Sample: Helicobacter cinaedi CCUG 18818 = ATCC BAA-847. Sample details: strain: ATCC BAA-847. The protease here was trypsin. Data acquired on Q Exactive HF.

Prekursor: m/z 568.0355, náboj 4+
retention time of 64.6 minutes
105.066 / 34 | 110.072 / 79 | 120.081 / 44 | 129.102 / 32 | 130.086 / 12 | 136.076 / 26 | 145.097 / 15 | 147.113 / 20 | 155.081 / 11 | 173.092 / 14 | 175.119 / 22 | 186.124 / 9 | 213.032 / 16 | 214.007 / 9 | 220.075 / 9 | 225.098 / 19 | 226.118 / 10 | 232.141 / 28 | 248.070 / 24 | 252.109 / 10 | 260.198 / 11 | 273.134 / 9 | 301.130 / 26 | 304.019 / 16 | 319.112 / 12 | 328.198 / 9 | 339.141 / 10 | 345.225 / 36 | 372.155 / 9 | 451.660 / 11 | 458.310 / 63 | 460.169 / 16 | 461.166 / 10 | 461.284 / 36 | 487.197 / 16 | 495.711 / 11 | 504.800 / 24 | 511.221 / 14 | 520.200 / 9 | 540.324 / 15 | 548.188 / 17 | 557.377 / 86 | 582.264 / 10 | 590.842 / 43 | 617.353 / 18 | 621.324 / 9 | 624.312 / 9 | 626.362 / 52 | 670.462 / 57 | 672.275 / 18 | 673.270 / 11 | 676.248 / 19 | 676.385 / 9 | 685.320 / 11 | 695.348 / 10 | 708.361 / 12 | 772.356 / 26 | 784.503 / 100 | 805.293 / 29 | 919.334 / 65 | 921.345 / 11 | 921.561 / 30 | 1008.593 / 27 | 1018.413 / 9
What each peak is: y7 = 784.503, y5 = 557.377, imm H = 110.072, b7 = 919.334, y4 = 458.310, y6 = 670.462, y12++ = 626.362, y11++ = 590.842, y3 = 345.225, y8++ = 461.284, y8 = 921.561, b6 = 805.293, y2 = 232.141, y9 = 1008.593, int(YH) = 301.130, imm Y = 136.076, b2 = 248.070, y9++ = 504.800, y1 = 175.119, int(SH) = 225.098, b5 = 676.248, y12-H2O++ = 617.353, b4 = 548.188, b7++ = 460.169, int(AT-CO) = 145.097, y10++ = 540.324, int(AT) = 173.092, int(AT-H2O) = 155.081, b7-NH3++ = 451.660, int(HN) = 252.109, int(SHN) = 339.141, int(YH-CO) = 273.134, a4 = 520.200, b8 = 1018.413, a2 = 220.075, y3-NH3 = 328.198
Suggested sequence: SC(cam)YHQENVATASHNIVILGR
Probability: 99%
Other contenders: none in contention
Modified residues: carbamidomethylation on C2
Mass error: +2.6 ppm
Share of listed intensity explained: 72%
Bonds covered: 17 of 19
Protein's organism: Helicobacter cinaedi
Stretches of unproven order: S1-C2, Y3-H4